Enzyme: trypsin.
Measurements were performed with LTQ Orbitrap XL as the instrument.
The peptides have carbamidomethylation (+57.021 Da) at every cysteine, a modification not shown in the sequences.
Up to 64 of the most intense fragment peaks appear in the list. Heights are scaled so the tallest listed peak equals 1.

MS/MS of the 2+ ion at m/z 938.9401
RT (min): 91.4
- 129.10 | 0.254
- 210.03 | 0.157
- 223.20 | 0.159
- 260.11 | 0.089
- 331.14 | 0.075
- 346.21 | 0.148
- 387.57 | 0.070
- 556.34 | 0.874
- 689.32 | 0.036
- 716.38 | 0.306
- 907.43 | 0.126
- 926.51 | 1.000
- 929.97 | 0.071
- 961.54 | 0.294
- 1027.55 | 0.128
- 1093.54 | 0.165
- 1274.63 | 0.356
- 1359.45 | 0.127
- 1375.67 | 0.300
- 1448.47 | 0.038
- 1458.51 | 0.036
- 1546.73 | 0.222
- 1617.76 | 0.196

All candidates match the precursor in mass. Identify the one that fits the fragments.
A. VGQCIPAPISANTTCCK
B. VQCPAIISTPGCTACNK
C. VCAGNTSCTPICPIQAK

Answer: C, VCAGNTSCTPICPIQAK. The b and y ions that match come to 0 for A, 0 for B and 11 for C.

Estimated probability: 0.99
Annotation:
y3 +QAK: 346.21
y5 +PI: 556.34
y6 +C: 716.38
y8 +PI: 926.51
y9 +T: 1027.55
y11 +SC: 1274.63
y12 +T: 1375.67
y14 +GN: 1546.73
y15 +A: 1617.76
b2 +VC: 260.11
b3 +A: 331.14
y1-18: 129.10